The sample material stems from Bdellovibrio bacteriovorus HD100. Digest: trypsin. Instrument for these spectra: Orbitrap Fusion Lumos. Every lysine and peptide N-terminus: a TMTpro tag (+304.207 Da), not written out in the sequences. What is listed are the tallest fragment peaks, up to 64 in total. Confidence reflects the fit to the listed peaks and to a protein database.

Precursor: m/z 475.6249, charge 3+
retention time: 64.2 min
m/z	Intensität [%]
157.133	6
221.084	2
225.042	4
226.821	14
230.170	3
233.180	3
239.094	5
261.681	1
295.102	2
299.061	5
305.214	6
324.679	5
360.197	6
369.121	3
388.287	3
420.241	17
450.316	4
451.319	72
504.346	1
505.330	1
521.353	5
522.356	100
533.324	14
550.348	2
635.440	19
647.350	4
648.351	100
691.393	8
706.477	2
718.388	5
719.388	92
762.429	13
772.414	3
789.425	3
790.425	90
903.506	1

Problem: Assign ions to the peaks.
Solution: y1 at 451.319; y2 at 522.356; y2²⁺ at 261.681; y3 at 635.440; y4 at 706.477; b1 at 420.241; b2 at 533.324; b3 at 648.351; b4 at 719.388; b5 at 790.425; b6 at 903.506; y2-H2O at 504.346; b5-H2O at 772.414; a2 at 505.330; a4 at 691.393; a5 at 762.429; whole tag at 305.214

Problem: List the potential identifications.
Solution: DLDAALAK
Confidence: high, 99%

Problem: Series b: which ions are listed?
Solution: b1, b2, b3, b4, b5 and b6.

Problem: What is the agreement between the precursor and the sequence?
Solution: The computed m/z is 475.6250; the error is therefore -0.2 ppm.

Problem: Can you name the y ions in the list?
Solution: y1, y2, y3 and y4.

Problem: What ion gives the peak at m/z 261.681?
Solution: The m/z 261.681 peak is y2²⁺, meaning the last 2 residues (AK), charge 2+.